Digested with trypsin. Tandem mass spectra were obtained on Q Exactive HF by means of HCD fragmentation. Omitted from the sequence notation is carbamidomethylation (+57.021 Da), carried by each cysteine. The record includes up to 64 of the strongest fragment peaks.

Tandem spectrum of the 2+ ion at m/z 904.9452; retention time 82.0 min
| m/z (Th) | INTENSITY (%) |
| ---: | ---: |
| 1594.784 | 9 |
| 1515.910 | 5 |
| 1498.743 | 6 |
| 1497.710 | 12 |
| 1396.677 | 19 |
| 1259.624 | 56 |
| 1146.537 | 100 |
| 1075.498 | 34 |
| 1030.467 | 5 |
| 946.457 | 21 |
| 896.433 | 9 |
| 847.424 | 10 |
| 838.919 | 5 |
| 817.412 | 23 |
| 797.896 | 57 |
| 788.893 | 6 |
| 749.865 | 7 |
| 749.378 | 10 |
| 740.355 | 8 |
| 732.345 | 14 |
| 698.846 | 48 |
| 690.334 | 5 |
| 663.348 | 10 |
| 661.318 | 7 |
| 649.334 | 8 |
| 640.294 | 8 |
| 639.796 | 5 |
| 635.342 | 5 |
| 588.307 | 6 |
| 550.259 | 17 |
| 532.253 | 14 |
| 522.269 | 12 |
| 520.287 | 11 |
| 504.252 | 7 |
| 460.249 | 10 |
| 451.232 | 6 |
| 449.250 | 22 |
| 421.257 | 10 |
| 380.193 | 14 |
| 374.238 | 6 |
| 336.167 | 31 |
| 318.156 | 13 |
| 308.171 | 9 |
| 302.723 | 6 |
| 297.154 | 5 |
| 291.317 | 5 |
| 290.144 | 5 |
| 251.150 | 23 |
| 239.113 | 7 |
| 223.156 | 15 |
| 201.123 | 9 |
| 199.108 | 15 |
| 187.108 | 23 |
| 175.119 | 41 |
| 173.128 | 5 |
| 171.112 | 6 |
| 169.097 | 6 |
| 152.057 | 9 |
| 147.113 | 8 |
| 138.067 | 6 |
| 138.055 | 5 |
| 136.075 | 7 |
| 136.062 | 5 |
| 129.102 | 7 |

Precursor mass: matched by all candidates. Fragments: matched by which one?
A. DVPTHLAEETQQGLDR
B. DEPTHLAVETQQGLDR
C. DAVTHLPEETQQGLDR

Answer: A (DVPTHLAEETQQGLDR).

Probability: 99%
Identified fragments: 171.112 (internal-GL), 175.119 (y1), 187.108 (a2), 199.108 (internal-PT), 223.156 (internal-HL-CO), 239.113 (internal-TH), 251.150 (internal-HL), 290.144 (y2), 318.156 (internal-PTH-H2O), 336.167 (internal-PTH), 449.250 (internal-PTHL), 451.232 (internal-HLAE), 460.249 (y4), 520.287 (internal-PTHLA), 522.269 (a5), 532.253 (b5-H2O), 550.259 (b5), 588.307 (y5), 663.348 (b6), 690.334 (y12-NH3(2+)), 698.846 (y12(2+)), 740.355 (y13-H2O(2+)), 749.378 (y13(2+)), 788.893 (y14-H2O(2+)), 797.896 (y14(2+)), 817.412 (y7), 838.919 (y15-NH3(2+)), 847.424 (y15(2+)), 896.433 (prec-NH3(2+)), 946.457 (y8), 1075.498 (y9), 1146.537 (y10), 1259.624 (y11), 1396.677 (y12), 1497.710 (y13), 1594.784 (y14)